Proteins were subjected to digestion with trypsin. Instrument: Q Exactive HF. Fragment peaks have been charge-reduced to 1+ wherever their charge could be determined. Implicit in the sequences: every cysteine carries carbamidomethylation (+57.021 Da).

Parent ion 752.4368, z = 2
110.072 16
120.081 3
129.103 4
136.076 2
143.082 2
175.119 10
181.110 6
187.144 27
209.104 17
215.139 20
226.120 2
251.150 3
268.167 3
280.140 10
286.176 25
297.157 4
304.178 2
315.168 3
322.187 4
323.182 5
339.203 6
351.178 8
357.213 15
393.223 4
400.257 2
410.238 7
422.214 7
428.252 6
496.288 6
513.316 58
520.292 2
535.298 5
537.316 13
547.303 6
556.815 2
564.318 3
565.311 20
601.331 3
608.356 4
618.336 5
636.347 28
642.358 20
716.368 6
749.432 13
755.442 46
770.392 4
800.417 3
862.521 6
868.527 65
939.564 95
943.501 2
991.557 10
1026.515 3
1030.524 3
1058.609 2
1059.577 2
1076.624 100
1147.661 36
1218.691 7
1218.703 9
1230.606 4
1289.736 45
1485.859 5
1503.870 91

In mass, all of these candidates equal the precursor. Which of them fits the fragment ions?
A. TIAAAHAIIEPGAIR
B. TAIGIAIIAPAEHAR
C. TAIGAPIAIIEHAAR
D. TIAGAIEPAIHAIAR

A

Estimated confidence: near certain
Marked peaks:
mz,ion
175.119,y1
513.316,y5
642.358,y6
755.442,y7
868.527,y8
939.564,y9
1076.624,y10
1147.661,y11
1218.691,y12
1289.736,y13
215.139,b2
286.176,b3
357.213,b4
428.252,b5
565.311,b6
636.347,b7
749.432,b8
862.521,b9
991.557,b10
496.288,b10^2
1058.609,y10-18
268.167,b3-18
339.203,b4-18
410.238,b5-18
547.303,b6-18
618.336,b7-18
564.318,b12-18^2
187.144,a2
400.257,a5
537.316,a6
608.356,a7
1503.870,parent
143.082,int(AA)
181.110,int(AH-28)
209.104,int(AH)
226.120,int(PGA)
280.140,int(AAH)
322.187,int(HAI)
351.178,int(AAAH)
393.223,int(AHAI)
110.072,imm. H